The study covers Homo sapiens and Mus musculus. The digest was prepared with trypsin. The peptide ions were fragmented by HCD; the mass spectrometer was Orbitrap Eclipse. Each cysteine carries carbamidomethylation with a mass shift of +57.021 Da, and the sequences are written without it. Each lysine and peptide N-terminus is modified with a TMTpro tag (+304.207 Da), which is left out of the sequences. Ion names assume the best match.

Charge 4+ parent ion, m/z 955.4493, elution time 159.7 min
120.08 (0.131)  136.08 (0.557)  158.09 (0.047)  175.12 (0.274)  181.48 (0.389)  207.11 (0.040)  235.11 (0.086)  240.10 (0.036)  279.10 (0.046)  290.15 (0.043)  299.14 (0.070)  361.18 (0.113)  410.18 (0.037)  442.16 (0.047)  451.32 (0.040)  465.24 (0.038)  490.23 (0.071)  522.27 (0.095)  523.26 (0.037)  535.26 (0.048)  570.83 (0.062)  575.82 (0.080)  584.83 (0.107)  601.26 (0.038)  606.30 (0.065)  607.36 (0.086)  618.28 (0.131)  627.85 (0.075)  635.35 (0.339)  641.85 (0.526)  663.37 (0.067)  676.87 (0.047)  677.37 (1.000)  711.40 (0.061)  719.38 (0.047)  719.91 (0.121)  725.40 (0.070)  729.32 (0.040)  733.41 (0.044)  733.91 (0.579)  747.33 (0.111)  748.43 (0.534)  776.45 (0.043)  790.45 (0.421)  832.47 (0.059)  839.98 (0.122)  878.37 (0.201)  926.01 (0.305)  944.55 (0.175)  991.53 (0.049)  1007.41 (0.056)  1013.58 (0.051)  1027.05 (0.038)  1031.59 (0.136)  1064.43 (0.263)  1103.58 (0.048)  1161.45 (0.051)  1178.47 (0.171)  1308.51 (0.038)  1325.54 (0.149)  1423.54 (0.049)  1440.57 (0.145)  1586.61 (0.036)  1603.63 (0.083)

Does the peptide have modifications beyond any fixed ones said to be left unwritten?
No modification to report.

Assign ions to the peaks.
y(1) +R = 175.12; y(2) +D = 290.15; y(3) +A = 361.18; y(4) +E = 490.23; y(5) +Q = 618.28; y(6) +E = 747.33; y(7) +M = 878.37; y(8) +E = 1007.41; y(9) +G = 1064.43; y(10) +N = 1178.47; y(11) +F = 1325.54; y(12) +D = 1440.57; y(13) +Y = 1603.63; b(1) +C = 465.24; b(2) +G = 522.27; b(3) +L = 635.35; b(4) +L = 748.43; b(6) +PV = 944.55; b(7) +S = 1031.59; b(8)++ +H = 584.83; b(9)++ +N = 641.85; b(10)++ +A = 677.37; b(11)++ +L = 733.91; b(12)++ +L = 790.45; b(13)++ +V = 839.98; b(15)++ +GD = 926.01; b(16)++ +M = 991.53; b(17)++ +A = 1027.05; y(1)-NH3 = 158.09; y(5)-NH3 = 601.26; y(6)-H2O = 729.32; y(10)-NH3 = 1161.45; y(11)-NH3 = 1308.51; y(12)-NH3 = 1423.54; y(13)-NH3 = 1586.61; b(7)-H2O = 1013.58; b(8)-H2O++ = 575.82; b(11)-NH3++ = 725.40; a(3) = 607.36; int. AY-CO = 207.11; int. AY = 235.11; int. YD = 279.10; int. SHNA = 410.18; int. YYD = 442.16; int. PVSHN = 535.26; int. PVSHNA = 606.30; imm(F) = 120.08; imm(Y) = 136.08

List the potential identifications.
CGLLPVSHNALLVGDMAYYDFNGEMEQEADR
Confidence in the match: 99%
Other possibilities: n/a

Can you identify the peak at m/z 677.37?
The ion b(10)++ gives the peak at m/z 677.37; it corresponds to the first 10 residues (CGLLPVSHNA), charge 2+.

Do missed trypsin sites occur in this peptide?
It has none.

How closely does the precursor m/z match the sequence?
With a calculated m/z of 955.4500, the error comes to -0.8 ppm.

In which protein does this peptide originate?
Beta-adducin (Add2, Q9QYB8, Mus musculus), residues 241 to 271.